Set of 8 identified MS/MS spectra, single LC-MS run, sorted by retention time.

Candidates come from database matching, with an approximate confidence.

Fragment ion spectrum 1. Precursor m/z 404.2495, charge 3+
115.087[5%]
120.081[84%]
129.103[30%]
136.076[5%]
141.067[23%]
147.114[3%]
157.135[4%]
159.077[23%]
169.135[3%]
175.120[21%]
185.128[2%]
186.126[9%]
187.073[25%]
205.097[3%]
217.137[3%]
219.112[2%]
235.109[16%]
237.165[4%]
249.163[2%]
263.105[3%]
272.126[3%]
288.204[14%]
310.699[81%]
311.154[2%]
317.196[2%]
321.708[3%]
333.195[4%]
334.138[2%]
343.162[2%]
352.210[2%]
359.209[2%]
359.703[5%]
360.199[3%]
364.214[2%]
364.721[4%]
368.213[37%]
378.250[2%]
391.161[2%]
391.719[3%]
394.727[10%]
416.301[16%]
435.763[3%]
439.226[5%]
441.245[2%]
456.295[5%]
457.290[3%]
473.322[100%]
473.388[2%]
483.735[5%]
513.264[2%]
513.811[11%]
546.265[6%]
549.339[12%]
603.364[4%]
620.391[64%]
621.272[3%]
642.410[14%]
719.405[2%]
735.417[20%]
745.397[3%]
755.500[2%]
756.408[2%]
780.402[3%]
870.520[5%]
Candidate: IAGVDLPKNKR
Probability: 0.90
Precursor error: +6.0 ppm
Bonds covered: 5 of 10
Fragment annotation:
115.087[5%] [?]
120.081[84%] [?]
129.103[30%] [?]
136.076[5%] [?]
141.067[23%] [?]
147.114[3%] [?]
157.135[4%] [a2]
159.077[23%] [?]
169.135[3%] [?]
175.120[21%] [y1]
185.128[2%] [b2]
186.126[9%] [?]
187.073[25%] [?]
205.097[3%] [?]
217.137[3%] [?]
219.112[2%] [?]
235.109[16%] [?]
237.165[4%] [?]
249.163[2%] [?]
263.105[3%] [?]
272.126[3%] [?]
288.204[14%] [?]
310.699[81%] [?]
311.154[2%] [?]
317.196[2%] [?]
321.708[3%] [y5 2+]
333.195[4%] [?]
334.138[2%] [?]
343.162[2%] [?]
352.210[2%] [?]
359.209[2%] [?]
359.703[5%] [?]
360.199[3%] [?]
364.214[2%] [?]
364.721[4%] [?]
368.213[37%] [?]
378.250[2%] [y6 2+]
391.161[2%] [?]
391.719[3%] [?]
394.727[10%] [?]
416.301[16%] [?]
435.763[3%] [y7 2+]
439.226[5%] [?]
441.245[2%] [?]
456.295[5%] [?]
457.290[3%] [?]
473.322[100%] [?]
473.388[2%] [?]
483.735[5%] [?]
513.264[2%] [?]
513.811[11%] [y9 2+]
546.265[6%] [?]
549.339[12%] [?]
603.364[4%] [?]
620.391[64%] [?]
621.272[3%] [?]
642.410[14%] [y5]
719.405[2%] [?]
735.417[20%] [?]
745.397[3%] [?]
755.500[2%] [y6]
756.408[2%] [?]
780.402[3%] [?]
870.520[5%] [y7]

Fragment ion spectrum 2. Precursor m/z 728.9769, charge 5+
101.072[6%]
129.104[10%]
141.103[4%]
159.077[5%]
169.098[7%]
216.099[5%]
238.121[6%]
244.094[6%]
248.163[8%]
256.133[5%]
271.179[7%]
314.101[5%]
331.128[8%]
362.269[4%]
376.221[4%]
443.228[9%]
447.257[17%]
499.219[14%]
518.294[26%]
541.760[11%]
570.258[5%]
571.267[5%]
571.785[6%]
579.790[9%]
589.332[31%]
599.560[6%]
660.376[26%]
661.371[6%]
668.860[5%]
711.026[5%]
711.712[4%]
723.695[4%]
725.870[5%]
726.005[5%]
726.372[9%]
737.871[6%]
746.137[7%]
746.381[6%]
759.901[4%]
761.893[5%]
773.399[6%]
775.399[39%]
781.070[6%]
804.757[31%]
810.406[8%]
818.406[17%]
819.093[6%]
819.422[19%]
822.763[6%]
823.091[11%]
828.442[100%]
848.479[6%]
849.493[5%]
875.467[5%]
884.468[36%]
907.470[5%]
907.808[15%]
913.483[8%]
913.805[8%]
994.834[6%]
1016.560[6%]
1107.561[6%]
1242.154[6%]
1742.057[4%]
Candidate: KAAPQENAKPAQTDANPQNRPLAAPASQDAAAAQTK
Probability: 0.90
Precursor error: +3.5 ppm
Bonds covered: 17 of 35
Fragment annotation:
101.072[6%] [immonium Q]
129.104[10%] [y1-H2O]
141.103[4%] [internal AP-CO]
159.077[5%] [internal AS]
169.098[7%] [internal AP]
216.099[5%] [internal SQ]
238.121[6%] [internal PAS-H2O]
244.094[6%] [internal EN]
248.163[8%] [y2]
256.133[5%] [internal PAS]
271.179[7%] [b3]
314.101[5%] [?]
331.128[8%] [internal SQD]
362.269[4%] [?]
376.221[4%] [y3]
443.228[9%] [y9-H2O 2+]
447.257[17%] [y4]
499.219[14%] [internal PASQD]
518.294[26%] [y5]
541.760[11%] [?]
570.258[5%] [internal PASQDA]
571.267[5%] [y12-NH3 2+]
571.785[6%] [?]
579.790[9%] [y12 2+]
589.332[31%] [y6]
599.560[6%] [?]
660.376[26%] [y7]
661.371[6%] [?]
668.860[5%] [?]
711.026[5%] [b20 3+]
711.712[4%] [?]
723.695[4%] [?]
725.870[5%] [b14 2+]
726.005[5%] [?]
726.372[9%] [?]
737.871[6%] [?]
746.137[7%] [?]
746.381[6%] [?]
759.901[4%] [?]
761.893[5%] [?]
773.399[6%] [?]
775.399[39%] [y8]
781.070[6%] [b22 3+]
804.757[31%] [b23 3+]
810.406[8%] [b8]
818.406[17%] [b16 2+]
819.093[6%] [?]
819.422[19%] [?]
822.763[6%] [?]
823.091[11%] [?]
828.442[100%] [b24 3+]
848.479[6%] [?]
849.493[5%] [?]
875.467[5%] [?]
884.468[36%] [b26 3+]
907.470[5%] [?]
907.808[15%] [?]
913.483[8%] [b27 3+]
913.805[8%] [?]
994.834[6%] [?]
1016.560[6%] [?]
1107.561[6%] [?]
1242.154[6%] [b24 2+]
1742.057[4%] [?]

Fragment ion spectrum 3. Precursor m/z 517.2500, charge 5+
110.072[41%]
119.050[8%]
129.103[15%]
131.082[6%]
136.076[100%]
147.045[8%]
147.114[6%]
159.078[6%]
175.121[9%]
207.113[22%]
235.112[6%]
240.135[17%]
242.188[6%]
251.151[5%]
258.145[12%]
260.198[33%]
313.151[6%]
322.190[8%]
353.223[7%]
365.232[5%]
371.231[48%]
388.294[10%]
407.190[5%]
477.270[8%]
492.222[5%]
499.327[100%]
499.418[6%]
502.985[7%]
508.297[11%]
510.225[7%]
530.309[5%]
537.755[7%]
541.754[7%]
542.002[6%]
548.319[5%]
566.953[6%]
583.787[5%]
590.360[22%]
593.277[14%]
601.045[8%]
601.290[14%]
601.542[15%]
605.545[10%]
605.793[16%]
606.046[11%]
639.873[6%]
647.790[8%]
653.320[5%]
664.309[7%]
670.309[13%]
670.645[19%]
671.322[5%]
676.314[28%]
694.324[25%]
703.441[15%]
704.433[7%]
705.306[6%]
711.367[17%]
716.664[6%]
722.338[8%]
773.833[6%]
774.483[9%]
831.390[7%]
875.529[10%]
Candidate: YAALHPTGPKHDYNWHTTAMDR
Probability: 0.90
Precursor error: +8.3 ppm
Bonds covered: 10 of 21
Fragment annotation:
110.072[41%] [immonium H]
119.050[8%] [?]
129.103[15%] [?]
131.082[6%] [?]
136.076[100%] [immonium Y]
147.045[8%] [?]
147.114[6%] [?]
159.078[6%] [?]
175.121[9%] [y1]
207.113[22%] [a2]
235.112[6%] [b2]
240.135[17%] [?]
242.188[6%] [?]
251.151[5%] [?]
258.145[12%] [?]
260.198[33%] [?]
313.151[6%] [?]
322.190[8%] [internal ALH]
353.223[7%] [?]
365.232[5%] [?]
371.231[48%] [?]
388.294[10%] [?]
407.190[5%] [y7-H2O 2+]
477.270[8%] [?]
492.222[5%] [y4]
499.327[100%] [?]
499.418[6%] [?]
502.985[7%] [?]
508.297[11%] [?]
510.225[7%] [?]
530.309[5%] [?]
537.755[7%] [?]
541.754[7%] [?]
542.002[6%] [?]
548.319[5%] [?]
566.953[6%] [?]
583.787[5%] [?]
590.360[22%] [?]
593.277[14%] [y5]
601.045[8%] [?]
601.290[14%] [?]
601.542[15%] [?]
605.545[10%] [?]
605.793[16%] [?]
606.046[11%] [?]
639.873[6%] [?]
647.790[8%] [y10 2+]
653.320[5%] [?]
664.309[7%] [?]
670.309[13%] [?]
670.645[19%] [?]
671.322[5%] [?]
676.314[28%] [y17 3+]
694.324[25%] [y6]
703.441[15%] [?]
704.433[7%] [?]
705.306[6%] [y11 2+]
711.367[17%] [?]
716.664[6%] [?]
722.338[8%] [?]
773.833[6%] [y12 2+]
774.483[9%] [?]
831.390[7%] [y7]
875.529[10%] [?]

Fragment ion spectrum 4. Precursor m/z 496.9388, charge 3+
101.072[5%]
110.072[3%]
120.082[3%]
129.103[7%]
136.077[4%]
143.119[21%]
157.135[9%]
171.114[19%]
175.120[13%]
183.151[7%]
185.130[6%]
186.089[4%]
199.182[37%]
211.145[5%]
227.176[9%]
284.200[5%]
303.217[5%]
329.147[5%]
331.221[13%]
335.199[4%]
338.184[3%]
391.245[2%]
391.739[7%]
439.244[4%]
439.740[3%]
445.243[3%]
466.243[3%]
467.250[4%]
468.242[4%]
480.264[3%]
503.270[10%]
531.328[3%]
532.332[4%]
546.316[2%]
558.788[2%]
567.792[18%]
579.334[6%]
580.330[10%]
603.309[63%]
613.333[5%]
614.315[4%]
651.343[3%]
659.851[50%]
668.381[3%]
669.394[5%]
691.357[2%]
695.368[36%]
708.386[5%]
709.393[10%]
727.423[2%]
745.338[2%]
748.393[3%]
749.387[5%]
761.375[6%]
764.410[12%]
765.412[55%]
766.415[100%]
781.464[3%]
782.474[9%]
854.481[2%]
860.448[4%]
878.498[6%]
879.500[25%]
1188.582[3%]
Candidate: VAIAEQVFANDRR
Probability: 0.99
Precursor error: +6.8 ppm
Bonds covered: 8 of 12
Fragment annotation:
101.072[5%] [immonium Q]
110.072[3%] [?]
120.082[3%] [immonium F]
129.103[7%] [?]
136.077[4%] [?]
143.119[21%] [a2]
157.135[9%] [?]
171.114[19%] [b2]
175.120[13%] [y1]
183.151[7%] [?]
185.130[6%] [?]
186.089[4%] [?]
199.182[37%] [?]
211.145[5%] [?]
227.176[9%] [?]
284.200[5%] [b3]
303.217[5%] [?]
329.147[5%] [internal AEQ]
331.221[13%] [y2]
335.199[4%] [?]
338.184[3%] [?]
391.245[2%] [?]
391.739[7%] [?]
439.244[4%] [y7 2+]
439.740[3%] [?]
445.243[3%] [?]
466.243[3%] [?]
467.250[4%] [?]
468.242[4%] [?]
480.264[3%] [?]
503.270[10%] [y8 2+]
531.328[3%] [?]
532.332[4%] [?]
546.316[2%] [?]
558.788[2%] [y9-H2O 2+]
567.792[18%] [y9 2+]
579.334[6%] [?]
580.330[10%] [?]
603.309[63%] [y10 2+]
613.333[5%] [?]
614.315[4%] [y5-NH3]
651.343[3%] [y11-NH3 2+]
659.851[50%] [y11 2+]
668.381[3%] [?]
669.394[5%] [?]
691.357[2%] [?]
695.368[36%] [y12 2+]
708.386[5%] [?]
709.393[10%] [?]
727.423[2%] [?]
745.338[2%] [?]
748.393[3%] [?]
749.387[5%] [?]
761.375[6%] [y6-NH3]
764.410[12%] [?]
765.412[55%] [?]
766.415[100%] [?]
781.464[3%] [?]
782.474[9%] [?]
854.481[2%] [?]
860.448[4%] [y7-NH3]
878.498[6%] [?]
879.500[25%] [?]
1188.582[3%] [y10-NH3]

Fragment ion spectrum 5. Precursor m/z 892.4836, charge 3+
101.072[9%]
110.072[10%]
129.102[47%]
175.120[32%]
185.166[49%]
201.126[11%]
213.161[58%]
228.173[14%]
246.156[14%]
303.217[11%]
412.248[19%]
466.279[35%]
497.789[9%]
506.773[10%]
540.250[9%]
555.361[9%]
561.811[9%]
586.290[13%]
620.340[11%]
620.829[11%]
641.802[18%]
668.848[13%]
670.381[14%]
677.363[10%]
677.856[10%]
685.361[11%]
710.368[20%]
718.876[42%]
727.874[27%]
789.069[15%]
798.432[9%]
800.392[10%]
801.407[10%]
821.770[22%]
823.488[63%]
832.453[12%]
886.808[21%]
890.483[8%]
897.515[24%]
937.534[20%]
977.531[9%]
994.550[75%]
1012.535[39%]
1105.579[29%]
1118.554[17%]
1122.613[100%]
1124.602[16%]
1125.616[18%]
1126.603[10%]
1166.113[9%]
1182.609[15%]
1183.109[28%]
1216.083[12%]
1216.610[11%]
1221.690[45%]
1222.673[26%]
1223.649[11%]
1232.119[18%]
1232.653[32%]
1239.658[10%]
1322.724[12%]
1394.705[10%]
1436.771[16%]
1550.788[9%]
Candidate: IVVKDDQVDLNNTVQGNPFIYKR
Probability: 0.99
Precursor error: +7.9 ppm
Bonds covered: 19 of 22
Fragment annotation:
101.072[9%] [immonium Q]
110.072[10%] [?]
129.102[47%] [?]
175.120[32%] [y1]
185.166[49%] [a2]
201.126[11%] [internal TV]
213.161[58%] [b2]
228.173[14%] [internal VK]
246.156[14%] [?]
303.217[11%] [y2]
412.248[19%] [y6 2+]
466.279[35%] [y3]
497.789[9%] [y8 2+]
506.773[10%] [b9 2+]
540.250[9%] [?]
555.361[9%] [b5]
561.811[9%] [y9 2+]
586.290[13%] [?]
620.340[11%] [b11 2+]
620.829[11%] [?]
641.802[18%] [?]
668.848[13%] [b12-NH3 2+]
670.381[14%] [b6]
677.363[10%] [b12 2+]
677.856[10%] [?]
685.361[11%] [?]
710.368[20%] [y12-NH3 2+]
718.876[42%] [y12 2+]
727.874[27%] [b13 2+]
789.069[15%] [?]
798.432[9%] [b7]
800.392[10%] [?]
801.407[10%] [?]
821.770[22%] [?]
823.488[63%] [y6]
832.453[12%] [y14 2+]
886.808[21%] [parent-NH3 3+]
890.483[8%] [?]
897.515[24%] [b8]
937.534[20%] [y7]
977.531[9%] [y8-NH3]
994.550[75%] [y8]
1012.535[39%] [b9]
1105.579[29%] [b20 2+]
1118.554[17%] [y19 2+]
1122.613[100%] [y9]
1124.602[16%] [?]
1125.616[18%] [b10]
1126.603[10%] [?]
1166.113[9%] [?]
1182.609[15%] [y20 2+]
1183.109[28%] [y20 2+ 13C]
1216.083[12%] [?]
1216.610[11%] [?]
1221.690[45%] [y10]
1222.673[26%] [?]
1223.649[11%] [y21-NH3 2+]
1232.119[18%] [y21 2+]
1232.653[32%] [?]
1239.658[10%] [b11]
1322.724[12%] [y11]
1394.705[10%] [?]
1436.771[16%] [y12]
1550.788[9%] [y13]

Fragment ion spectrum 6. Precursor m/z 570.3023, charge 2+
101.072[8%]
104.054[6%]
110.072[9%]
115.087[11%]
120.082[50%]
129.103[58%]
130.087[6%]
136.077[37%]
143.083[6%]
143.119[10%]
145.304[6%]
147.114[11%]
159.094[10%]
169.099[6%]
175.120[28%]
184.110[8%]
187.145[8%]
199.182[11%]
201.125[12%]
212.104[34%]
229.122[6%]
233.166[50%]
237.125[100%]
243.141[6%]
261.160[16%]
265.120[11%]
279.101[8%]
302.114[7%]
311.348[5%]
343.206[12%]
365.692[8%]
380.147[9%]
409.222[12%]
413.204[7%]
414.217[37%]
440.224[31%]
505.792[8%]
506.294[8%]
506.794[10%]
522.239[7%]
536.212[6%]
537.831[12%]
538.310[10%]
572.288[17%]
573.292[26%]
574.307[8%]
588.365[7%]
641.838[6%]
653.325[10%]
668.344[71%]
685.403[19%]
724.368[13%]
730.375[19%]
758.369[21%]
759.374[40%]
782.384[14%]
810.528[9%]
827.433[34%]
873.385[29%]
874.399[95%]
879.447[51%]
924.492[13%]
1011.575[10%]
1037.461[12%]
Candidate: FLPNPYFNK
Probability: 0.99
Precursor error: +7.8 ppm
Bonds covered: 5 of 8
Fragment annotation:
101.072[8%] [?]
104.054[6%] [?]
110.072[9%] [?]
115.087[11%] [?]
120.082[50%] [immonium F]
129.103[58%] [y1-H2O]
130.087[6%] [y1-NH3]
136.077[37%] [immonium Y]
143.083[6%] [?]
143.119[10%] [?]
145.304[6%] [?]
147.114[11%] [y1]
159.094[10%] [?]
169.099[6%] [?]
175.120[28%] [?]
184.110[8%] [?]
187.145[8%] [?]
199.182[11%] [?]
201.125[12%] [?]
212.104[34%] [?]
229.122[6%] [?]
233.166[50%] [a2]
237.125[100%] [?]
243.141[6%] [?]
261.160[16%] [b2]
265.120[11%] [?]
279.101[8%] [?]
302.114[7%] [?]
311.348[5%] [?]
343.206[12%] [?]
365.692[8%] [?]
380.147[9%] [?]
409.222[12%] [?]
413.204[7%] [?]
414.217[37%] [?]
440.224[31%] [y7 2+]
505.792[8%] [?]
506.294[8%] [?]
506.794[10%] [?]
522.239[7%] [internal NPYF]
536.212[6%] [?]
537.831[12%] [?]
538.310[10%] [?]
572.288[17%] [?]
573.292[26%] [?]
574.307[8%] [?]
588.365[7%] [?]
641.838[6%] [?]
653.325[10%] [?]
668.344[71%] [y5]
685.403[19%] [?]
724.368[13%] [?]
730.375[19%] [?]
758.369[21%] [?]
759.374[40%] [?]
782.384[14%] [y6]
810.528[9%] [?]
827.433[34%] [?]
873.385[29%] [?]
874.399[95%] [?]
879.447[51%] [b7]
924.492[13%] [?]
1011.575[10%] [?]
1037.461[12%] [?]
Probably co-isolated: TYDWYAYR, 2+, precursor 569.26. Ions: y1 175.120, b2 265.120, b3 380.147, y3 409.222, y4 572.288, y5 758.369

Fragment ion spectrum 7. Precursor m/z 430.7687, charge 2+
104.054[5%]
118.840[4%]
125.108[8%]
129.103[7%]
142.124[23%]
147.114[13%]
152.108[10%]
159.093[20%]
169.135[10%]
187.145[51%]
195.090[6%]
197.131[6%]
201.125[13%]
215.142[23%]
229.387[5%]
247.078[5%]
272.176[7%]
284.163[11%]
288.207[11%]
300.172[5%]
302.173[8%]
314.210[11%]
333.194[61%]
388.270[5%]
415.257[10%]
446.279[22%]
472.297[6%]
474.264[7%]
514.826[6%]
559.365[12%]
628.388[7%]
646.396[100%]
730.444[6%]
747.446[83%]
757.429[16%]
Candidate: LTSLLWK
Probability: 0.99
Precursor error: +7.1 ppm
Bonds covered: 6 of 6
Fragment annotation:
104.054[5%] [?]
118.840[4%] [?]
125.108[8%] [?]
129.103[7%] [y1-H2O]
142.124[23%] [?]
147.114[13%] [y1]
152.108[10%] [?]
159.093[20%] [immonium W]
169.135[10%] [?]
187.145[51%] [a2]
195.090[6%] [?]
197.131[6%] [b2-H2O]
201.125[13%] [internal SL]
215.142[23%] [b2]
229.387[5%] [?]
247.078[5%] [?]
272.176[7%] [internal LW-CO]
284.163[11%] [b3-H2O]
288.207[11%] [?]
300.172[5%] [internal LW]
302.173[8%] [b3]
314.210[11%] [internal SLL]
333.194[61%] [y2]
388.270[5%] [?]
415.257[10%] [b4]
446.279[22%] [y3]
472.297[6%] [?]
474.264[7%] [?]
514.826[6%] [?]
559.365[12%] [y4]
628.388[7%] [y5-H2O]
646.396[100%] [y5]
730.444[6%] [?]
747.446[83%] [y6]
757.429[16%] [?]

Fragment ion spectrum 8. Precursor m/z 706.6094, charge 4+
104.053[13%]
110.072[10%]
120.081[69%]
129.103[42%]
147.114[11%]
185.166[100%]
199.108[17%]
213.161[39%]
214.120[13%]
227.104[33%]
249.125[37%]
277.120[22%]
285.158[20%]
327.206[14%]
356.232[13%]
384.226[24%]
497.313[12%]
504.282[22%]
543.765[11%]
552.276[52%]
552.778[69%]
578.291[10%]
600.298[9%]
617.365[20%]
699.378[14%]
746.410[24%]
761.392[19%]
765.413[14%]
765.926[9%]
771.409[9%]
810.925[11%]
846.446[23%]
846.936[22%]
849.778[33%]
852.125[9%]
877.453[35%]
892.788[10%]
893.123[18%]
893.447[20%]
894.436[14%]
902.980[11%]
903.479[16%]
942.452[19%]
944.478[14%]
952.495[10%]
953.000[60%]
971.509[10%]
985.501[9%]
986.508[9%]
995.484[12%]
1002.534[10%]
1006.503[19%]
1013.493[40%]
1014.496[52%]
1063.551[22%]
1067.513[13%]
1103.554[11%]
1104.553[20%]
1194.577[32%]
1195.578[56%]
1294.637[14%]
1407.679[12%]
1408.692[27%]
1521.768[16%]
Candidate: FEEEALYHGFAPAGIKGLSEVSSQTR
Probability: 0.90
Precursor error: +7.4 ppm
Bonds covered: 9 of 25
Fragment annotation:
104.053[13%] [?]
110.072[10%] [immonium H]
120.081[69%] [immonium F]
129.103[42%] [?]
147.114[11%] [?]
185.166[100%] [?]
199.108[17%] [?]
213.161[39%] [?]
214.120[13%] [?]
227.104[33%] [?]
249.125[37%] [a2]
277.120[22%] [b2]
285.158[20%] [?]
327.206[14%] [?]
356.232[13%] [?]
384.226[24%] [?]
497.313[12%] [?]
504.282[22%] [?]
543.765[11%] [?]
552.276[52%] [?]
552.778[69%] [?]
578.291[10%] [y5]
600.298[9%] [?]
617.365[20%] [?]
699.378[14%] [?]
746.410[24%] [?]
761.392[19%] [?]
765.413[14%] [y15 2+]
765.926[9%] [?]
771.409[9%] [?]
810.925[11%] [?]
846.446[23%] [?]
846.936[22%] [?]
849.778[33%] [y24 3+]
852.125[9%] [?]
877.453[35%] [?]
892.788[10%] [y25 3+]
893.123[18%] [y25 3+ 13C]
893.447[20%] [y8]
894.436[14%] [?]
902.980[11%] [y18 2+]
903.479[16%] [y18 2+ 13C]
942.452[19%] [?]
944.478[14%] [?]
952.495[10%] [?]
953.000[60%] [?]
971.509[10%] [y19 2+]
985.501[9%] [?]
986.508[9%] [?]
995.484[12%] [?]
1002.534[10%] [?]
1006.503[19%] [y9]
1013.493[40%] [?]
1014.496[52%] [?]
1063.551[22%] [y10]
1067.513[13%] [?]
1103.554[11%] [?]
1104.553[20%] [?]
1194.577[32%] [?]
1195.578[56%] [?]
1294.637[14%] [?]
1407.679[12%] [?]
1408.692[27%] [?]
1521.768[16%] [?]
Probably co-isolated: FALMHVADGAPEMELSQAAK, 3+, precursor 706.02. Ions: y1 147.114, y5 504.282, b5 600.298, y6 617.365, y7 746.410, y8 877.453, b9 942.452, b10 1013.493

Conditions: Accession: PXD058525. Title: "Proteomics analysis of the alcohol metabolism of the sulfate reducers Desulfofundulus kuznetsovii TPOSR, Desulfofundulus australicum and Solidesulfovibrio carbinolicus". Digestion was done with trypsin. The instrument was Orbitrap Exploris 480, and the fragmentation method was HCD.